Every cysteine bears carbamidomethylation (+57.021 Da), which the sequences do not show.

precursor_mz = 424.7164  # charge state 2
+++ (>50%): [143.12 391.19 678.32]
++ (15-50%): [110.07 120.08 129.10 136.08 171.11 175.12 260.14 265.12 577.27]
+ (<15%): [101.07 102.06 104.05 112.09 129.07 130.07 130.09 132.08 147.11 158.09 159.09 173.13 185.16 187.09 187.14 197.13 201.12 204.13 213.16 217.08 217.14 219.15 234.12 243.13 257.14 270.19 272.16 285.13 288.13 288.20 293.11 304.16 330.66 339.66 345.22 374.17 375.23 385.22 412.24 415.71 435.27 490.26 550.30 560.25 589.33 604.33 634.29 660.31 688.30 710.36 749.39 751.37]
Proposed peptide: GITWSER
Estimated confidence: 0.99
Competing matches: nothing close
Formula: C37H57N11O12
Theoretical neutral mass: 847.4188 Da
Backbone bonds with an ion: 5 of 6
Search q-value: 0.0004
Species: Mus musculus
Precursor neutral mass: 847.418 Da
Order not fixed by the main ion series: G1-I2
Labelled peaks:
  175.12 y1
  304.16 y2
  391.19 y3
  577.27 y4
  678.32 y5
  339.66 y5^2
  171.11 b2
  272.16 b3
  158.09 y1-NH3
  374.17 y3-NH3
  560.25 y4-NH3
  660.31 y5-H2O
  330.66 y5-H2O^2
  143.12 a2
  415.71 prec-H2O^2
  217.08 internal-SE
  260.14 internal-TW-CO
  288.13 internal-TW
  102.06 imm. E
  112.09 imm. R-NH3
  159.09 imm. W

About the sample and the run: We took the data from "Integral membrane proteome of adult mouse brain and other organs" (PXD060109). Sample: Mus musculus. Recorded for this sample: genotype: wild type; material: spleen; extract: integral membrane fraction (carbonate-extracted); time: adult. Proteolysis was carried out with trypsin.